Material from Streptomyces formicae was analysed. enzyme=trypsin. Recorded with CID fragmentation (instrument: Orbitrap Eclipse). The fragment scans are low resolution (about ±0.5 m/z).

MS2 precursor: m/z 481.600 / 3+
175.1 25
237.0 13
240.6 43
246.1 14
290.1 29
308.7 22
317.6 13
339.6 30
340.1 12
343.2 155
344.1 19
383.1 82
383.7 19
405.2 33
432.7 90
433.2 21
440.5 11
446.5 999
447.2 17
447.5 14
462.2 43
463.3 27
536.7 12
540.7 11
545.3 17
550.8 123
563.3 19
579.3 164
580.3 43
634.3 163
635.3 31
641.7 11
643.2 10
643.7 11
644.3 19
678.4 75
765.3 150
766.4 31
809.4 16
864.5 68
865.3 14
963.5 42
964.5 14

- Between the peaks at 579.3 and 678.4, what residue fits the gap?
  Observed difference: 99.1. Matching residue: valine (V). Residue mass: 99.1.

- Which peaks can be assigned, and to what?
  - 175.1: y(1)
- 343.2: y(3)
- 240.6: y(4)^2
- 579.3: y(5)
- 290.1: y(5)^2
- 678.4: y(6)
- 339.6: y(6)^2
- 809.4: y(7)
- 405.2: y(7)^2
- 634.3: b(5)
- 765.3: b(6)
- 383.1: b(6)^2
- 864.5: b(7)
- 432.7: b(7)^2
- 963.5: b(8)
- 550.8: b(9)^2
- 462.2: y(4)-H2O
- 580.3: y(5) isotope
- 635.3: b(5) isotope
- 766.4: b(6) isotope
- 865.3: b(7) isotope
- 964.5: b(8) isotope

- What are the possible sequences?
  [TMTpro]-GGGSAMVVHPAR [confident, 99%]